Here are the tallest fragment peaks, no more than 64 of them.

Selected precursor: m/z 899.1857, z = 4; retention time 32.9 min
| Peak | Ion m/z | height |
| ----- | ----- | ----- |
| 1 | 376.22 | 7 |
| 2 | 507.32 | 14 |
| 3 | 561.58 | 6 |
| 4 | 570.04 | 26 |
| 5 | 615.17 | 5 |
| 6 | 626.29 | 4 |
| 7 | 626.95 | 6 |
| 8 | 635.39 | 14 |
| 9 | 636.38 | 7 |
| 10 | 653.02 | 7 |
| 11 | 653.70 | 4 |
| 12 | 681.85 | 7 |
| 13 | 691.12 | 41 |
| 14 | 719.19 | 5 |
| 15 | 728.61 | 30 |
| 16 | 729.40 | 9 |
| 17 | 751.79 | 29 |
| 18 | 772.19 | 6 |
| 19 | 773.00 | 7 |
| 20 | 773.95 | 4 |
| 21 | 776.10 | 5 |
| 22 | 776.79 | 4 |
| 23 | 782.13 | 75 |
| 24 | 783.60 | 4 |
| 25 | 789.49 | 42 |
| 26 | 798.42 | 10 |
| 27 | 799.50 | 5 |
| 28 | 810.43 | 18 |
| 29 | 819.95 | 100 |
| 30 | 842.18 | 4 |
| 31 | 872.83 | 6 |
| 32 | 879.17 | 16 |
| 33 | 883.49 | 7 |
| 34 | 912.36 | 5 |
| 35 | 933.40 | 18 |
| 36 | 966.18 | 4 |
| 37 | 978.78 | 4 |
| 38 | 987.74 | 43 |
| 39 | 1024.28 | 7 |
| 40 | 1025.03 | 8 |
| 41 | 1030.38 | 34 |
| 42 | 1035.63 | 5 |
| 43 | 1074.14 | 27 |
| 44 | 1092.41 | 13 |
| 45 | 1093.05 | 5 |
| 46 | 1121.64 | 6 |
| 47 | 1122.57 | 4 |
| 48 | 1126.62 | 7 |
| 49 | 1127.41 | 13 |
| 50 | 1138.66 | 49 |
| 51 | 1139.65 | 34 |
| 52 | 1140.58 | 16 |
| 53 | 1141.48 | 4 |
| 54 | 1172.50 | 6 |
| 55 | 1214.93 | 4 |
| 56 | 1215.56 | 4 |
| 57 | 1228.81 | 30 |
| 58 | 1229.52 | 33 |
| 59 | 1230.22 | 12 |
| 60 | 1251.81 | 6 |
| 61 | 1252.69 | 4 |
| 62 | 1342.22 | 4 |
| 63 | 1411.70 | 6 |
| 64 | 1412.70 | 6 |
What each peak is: y1+ (376.22), y2+ (507.32), y3+ (635.39), y4+ (798.42), y7+ (1138.66), y7++ (570.04), y8+ (1251.81), y9+ (1411.70), y14++ (1025.03), y20+++ (933.40), b12++ (842.18), b15++ (1035.63), b15+++ (691.12), b16++ (1092.41), b16+++ (728.61), b17+++ (782.13), b18++ (1228.81), y7-NH3+ (1121.64), y3+ M+1 (636.38), y4+ M+1 (799.50), y7-NH3+ M+1 (1122.57), y7+ M+1 (1139.65), y8+ M+1 (1252.69), y9+ M+1 (1412.70)
Top candidate: [TMT6plex]-NARPEDLM[Oxidation]NMQHC[Carbamidomethyl]NLLC[Carbamidomethyl]LPENYQMK[TMT6plex]
Est. probability: 55%
Close rivals: [TMT6plex]-NARPEDLMNM[Oxidation]QHC[Carbamidomethyl]NLLC[Carbamidomethyl]LPENYQMK[TMT6plex], 40%
The doubt is over which residue is modified.
Source protein: N-alpha-acetyltransferase 10 (NAA10, P41227)
Position in protein: 5-29
Organism: Homo sapiens
Precursor neutral mass: 3592.714 Da

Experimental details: The sample was obtained from Homo sapiens. The study evaluates how the choice of heating temperatures affects the sensitivity of the proteome integral solubility alteration (PISA) thermal shift assay. Human cell line lysate was treated with a ligand (here 10 mM NAD) or control, heated at selected temperatures (52 and 54 °C), and the soluble fractions were compared by TMT-based quantitative proteomics. The protease used was trypsin. Instrument: Orbitrap Fusion (fragmentation by CID). Fragments were measured at unit resolution, so match them within 0.5 m/z.